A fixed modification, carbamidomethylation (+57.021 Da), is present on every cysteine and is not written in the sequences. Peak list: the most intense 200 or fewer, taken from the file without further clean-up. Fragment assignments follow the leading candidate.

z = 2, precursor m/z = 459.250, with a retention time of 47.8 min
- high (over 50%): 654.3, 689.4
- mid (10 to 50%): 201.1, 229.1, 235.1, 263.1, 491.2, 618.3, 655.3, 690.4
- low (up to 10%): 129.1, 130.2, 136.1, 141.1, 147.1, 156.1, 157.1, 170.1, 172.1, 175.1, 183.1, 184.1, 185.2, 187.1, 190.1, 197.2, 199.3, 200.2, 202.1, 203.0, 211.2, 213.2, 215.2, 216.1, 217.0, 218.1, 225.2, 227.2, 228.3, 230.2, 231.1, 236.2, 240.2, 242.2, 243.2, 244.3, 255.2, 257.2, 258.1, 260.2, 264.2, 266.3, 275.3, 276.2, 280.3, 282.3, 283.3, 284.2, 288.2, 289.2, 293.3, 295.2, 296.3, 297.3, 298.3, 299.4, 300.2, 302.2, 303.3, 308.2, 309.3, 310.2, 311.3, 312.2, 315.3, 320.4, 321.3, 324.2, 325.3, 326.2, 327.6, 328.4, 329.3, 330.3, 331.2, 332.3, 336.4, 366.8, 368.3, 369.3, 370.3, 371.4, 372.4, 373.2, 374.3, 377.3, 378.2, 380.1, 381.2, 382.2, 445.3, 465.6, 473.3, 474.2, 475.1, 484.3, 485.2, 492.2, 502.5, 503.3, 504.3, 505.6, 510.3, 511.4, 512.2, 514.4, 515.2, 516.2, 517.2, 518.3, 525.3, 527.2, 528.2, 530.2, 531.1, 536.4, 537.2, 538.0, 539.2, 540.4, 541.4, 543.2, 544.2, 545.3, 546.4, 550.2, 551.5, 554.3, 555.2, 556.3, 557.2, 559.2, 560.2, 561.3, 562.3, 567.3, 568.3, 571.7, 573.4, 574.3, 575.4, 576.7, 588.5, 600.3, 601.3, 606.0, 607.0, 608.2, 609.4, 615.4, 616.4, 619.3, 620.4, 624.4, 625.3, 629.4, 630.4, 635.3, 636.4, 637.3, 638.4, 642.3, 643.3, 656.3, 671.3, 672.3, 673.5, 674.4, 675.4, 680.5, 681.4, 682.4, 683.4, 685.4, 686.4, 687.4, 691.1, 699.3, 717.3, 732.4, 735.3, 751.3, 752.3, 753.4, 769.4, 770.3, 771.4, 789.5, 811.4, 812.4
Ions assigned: 147.1 = y1 +K, 503.3 = y4 +DIK, 618.3 = y5 +D, 689.4 = y6 +A, 229.1 = b2 +DI, 300.2 = b3 +A, 530.2 = b5 +DD, 643.3 = b6 +I, 671.3 = y6-18, 201.1 = a2, 504.3 = y4 iso1, 531.1 = b5 iso1, 619.3 = y5 iso1, 672.3 = y6-18 iso1, 690.4 = y6 iso1
Likeliest peptide: DIADDIKK [98%]
Calculated mass: 916.4866 Da; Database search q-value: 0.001; From protein: Glutathione peroxidase (B9G79_15750, A0A1Z3NBU9); Stretches of unproven order: D1-I2

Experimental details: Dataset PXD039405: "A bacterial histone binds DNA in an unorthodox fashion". Conditions of this sample: organism: Bdellovibrio bacteriovorus; material: cells; extract: sucrose gradient top fraction (soluble cytosolic proteins); method: LTQ Orbitrap Velos, CID, 120 min stepped gradient. Cleavage enzyme: trypsin. Spectra were acquired by CID fragmentation. Fragments were measured at unit resolution, so match them within 0.5 m/z.